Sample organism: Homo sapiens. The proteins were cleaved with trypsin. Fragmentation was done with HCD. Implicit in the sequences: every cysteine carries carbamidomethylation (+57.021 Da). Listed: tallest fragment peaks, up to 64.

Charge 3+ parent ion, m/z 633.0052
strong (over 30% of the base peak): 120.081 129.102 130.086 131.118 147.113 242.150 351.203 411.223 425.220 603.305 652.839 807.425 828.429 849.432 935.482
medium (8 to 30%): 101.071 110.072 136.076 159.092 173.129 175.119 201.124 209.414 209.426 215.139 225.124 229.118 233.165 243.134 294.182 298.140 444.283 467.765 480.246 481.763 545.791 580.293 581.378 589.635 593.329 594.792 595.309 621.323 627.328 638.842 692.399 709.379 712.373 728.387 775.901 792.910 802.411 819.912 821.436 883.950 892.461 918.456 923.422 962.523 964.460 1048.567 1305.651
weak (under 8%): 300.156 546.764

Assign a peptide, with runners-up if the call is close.
LQAERNHLQDVLEGFK
Probability correct: 99%

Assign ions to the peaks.
101.071 imm Q, 110.072 imm H, 120.081 imm F, 129.102 y1-H2O, 130.086 y1-NH3, 147.113 y1, 215.139 internal LE-CO, 225.124 b2-NH3, 242.150 b2, 243.134 internal LE, 294.182 y2, 300.156 internal LEG, 351.203 y3, 425.220 b7++, 480.246 y4, 481.763 b8++, 545.791 b9++, 593.329 y5, 594.792 b10-NH3++, 595.309 y15+++, 603.305 b10++, 627.328 parent-NH3+++, 652.839 b11++, 692.399 y6, 709.379 b12++, 712.373 b6, 728.387 y12++, 792.910 y13++, 802.411 b14++, 807.425 y7, 819.912 y14-NH3++, 821.436 a7, 828.429 y14++, 849.432 b7, 883.950 y15-NH3++, 892.461 y15++, 918.456 y8-NH3, 935.482 y8, 962.523 b8, 1048.567 y9